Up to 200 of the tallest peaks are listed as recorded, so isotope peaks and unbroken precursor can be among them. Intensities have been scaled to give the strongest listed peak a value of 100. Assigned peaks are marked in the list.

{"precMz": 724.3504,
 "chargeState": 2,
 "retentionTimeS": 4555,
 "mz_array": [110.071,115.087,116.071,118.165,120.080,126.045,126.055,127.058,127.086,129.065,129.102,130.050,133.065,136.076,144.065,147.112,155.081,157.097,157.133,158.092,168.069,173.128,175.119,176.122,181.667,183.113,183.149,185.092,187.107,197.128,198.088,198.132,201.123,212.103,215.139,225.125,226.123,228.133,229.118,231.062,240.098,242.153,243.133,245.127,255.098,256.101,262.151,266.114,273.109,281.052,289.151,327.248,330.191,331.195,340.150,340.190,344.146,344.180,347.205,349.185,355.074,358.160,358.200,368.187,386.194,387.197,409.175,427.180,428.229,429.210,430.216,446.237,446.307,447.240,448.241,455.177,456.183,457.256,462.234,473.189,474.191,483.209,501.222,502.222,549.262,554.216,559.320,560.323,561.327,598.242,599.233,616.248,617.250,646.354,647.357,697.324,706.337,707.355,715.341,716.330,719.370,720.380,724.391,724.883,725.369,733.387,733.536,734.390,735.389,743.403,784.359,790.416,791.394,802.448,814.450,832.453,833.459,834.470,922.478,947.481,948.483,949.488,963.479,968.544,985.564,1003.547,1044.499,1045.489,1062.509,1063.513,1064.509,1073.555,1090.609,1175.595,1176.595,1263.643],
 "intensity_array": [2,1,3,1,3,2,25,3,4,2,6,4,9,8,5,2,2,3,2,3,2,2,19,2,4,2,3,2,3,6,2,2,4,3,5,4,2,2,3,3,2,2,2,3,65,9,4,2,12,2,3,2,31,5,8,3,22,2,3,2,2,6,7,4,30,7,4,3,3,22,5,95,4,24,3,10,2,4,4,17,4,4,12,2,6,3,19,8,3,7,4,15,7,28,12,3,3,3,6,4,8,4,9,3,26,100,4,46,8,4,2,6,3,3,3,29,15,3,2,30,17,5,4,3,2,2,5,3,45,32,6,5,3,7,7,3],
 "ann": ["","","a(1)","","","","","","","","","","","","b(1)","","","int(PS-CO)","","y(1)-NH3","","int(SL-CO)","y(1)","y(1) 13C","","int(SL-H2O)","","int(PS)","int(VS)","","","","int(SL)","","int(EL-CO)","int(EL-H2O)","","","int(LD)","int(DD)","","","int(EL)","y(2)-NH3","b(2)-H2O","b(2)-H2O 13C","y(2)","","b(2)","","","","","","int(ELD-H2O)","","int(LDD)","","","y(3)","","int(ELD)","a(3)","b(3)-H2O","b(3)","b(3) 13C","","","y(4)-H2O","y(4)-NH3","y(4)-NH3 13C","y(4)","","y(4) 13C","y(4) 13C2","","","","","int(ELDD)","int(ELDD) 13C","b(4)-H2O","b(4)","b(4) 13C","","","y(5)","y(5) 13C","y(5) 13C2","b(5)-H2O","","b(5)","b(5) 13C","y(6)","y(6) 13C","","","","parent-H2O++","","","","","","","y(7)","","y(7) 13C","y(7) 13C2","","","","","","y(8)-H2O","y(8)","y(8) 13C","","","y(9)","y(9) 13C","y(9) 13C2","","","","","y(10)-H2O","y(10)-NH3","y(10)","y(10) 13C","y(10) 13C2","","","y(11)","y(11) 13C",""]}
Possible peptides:
1. [Acetyl]-TELDDVSSLPSSR [99%]
Mods: acetylation on the N-terminus; Chemical formula: C59H98N16O26; Calculated mass: 1446.6838 Da; Precursor error: +1.7 ppm; Bond coverage: 12 of 12; Measured neutral mass: 1446.686 Da; Order taken from the database: none

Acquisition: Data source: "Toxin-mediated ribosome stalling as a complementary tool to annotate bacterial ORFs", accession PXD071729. The sample was prepared from Mycobacterium tuberculosis H37Rv. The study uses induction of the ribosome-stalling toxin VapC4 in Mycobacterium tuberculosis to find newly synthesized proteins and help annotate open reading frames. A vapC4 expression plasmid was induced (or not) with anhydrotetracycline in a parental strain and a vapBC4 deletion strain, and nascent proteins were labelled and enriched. The sample was digested using trypsin. MS/MS acquired on Orbitrap Eclipse.